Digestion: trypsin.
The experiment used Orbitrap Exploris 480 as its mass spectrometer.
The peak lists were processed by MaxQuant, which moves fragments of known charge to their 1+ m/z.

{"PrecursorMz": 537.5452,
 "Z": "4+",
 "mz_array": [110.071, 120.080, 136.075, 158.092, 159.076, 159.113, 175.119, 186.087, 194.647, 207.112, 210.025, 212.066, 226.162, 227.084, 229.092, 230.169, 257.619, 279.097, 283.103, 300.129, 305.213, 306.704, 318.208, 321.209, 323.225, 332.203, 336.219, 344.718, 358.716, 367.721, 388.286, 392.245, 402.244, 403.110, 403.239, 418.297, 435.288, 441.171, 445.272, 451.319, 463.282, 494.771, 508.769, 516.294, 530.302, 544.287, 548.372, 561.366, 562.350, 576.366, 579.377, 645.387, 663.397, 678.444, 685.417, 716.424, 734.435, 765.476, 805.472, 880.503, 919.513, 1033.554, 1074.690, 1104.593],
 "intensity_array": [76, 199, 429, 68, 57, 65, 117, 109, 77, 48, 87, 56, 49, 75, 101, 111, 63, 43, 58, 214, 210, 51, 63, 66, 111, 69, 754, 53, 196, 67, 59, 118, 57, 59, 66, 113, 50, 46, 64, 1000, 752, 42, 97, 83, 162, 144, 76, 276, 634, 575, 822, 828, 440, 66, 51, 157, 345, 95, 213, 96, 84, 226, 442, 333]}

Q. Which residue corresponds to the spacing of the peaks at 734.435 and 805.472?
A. The spacing comes out at 71.037. That corresponds to alanine (A), residue mass 71.037.

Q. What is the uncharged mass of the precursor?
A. M = (m/z − 1.00728) × 4 = 2146.152 Da.

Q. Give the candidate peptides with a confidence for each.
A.
  (+304.21)-SALSAANNAYDSVQK(+304.21) (0.99)

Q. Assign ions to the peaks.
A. imm Y at 136.075, int AN-CO at 158.092, int SA at 159.076, int AN at 186.087, y1++ at 226.162, int NN at 229.092, int YD at 279.097, int ANN at 300.129, intact tag at 305.213, b1 at 392.245, a2 at 435.288, b2-H2O at 445.272, y1 at 451.319, b2 at 463.282, a3 at 548.372, y2-H2O at 561.366, y2-NH3 at 562.350, b3 at 576.366, y2 at 579.377, b4-H2O at 645.387, b4 at 663.397, y3 at 678.444, b5-H2O at 716.424, b5 at 734.435, y4 at 765.476, b6 at 805.472, y5 at 880.503, b7 at 919.513, b8 at 1033.554, b9 at 1104.593

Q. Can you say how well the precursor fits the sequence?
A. The calculated value is m/z 537.5452, and the resulting error is +0.1 ppm.

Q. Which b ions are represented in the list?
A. b1, b2, b3, b4, b5, b6, b7, b8 and b9.

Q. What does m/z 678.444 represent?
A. The annotation at m/z 678.444 is y3, which stands for the last 3 residues (VQK), charge 1+.

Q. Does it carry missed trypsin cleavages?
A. No.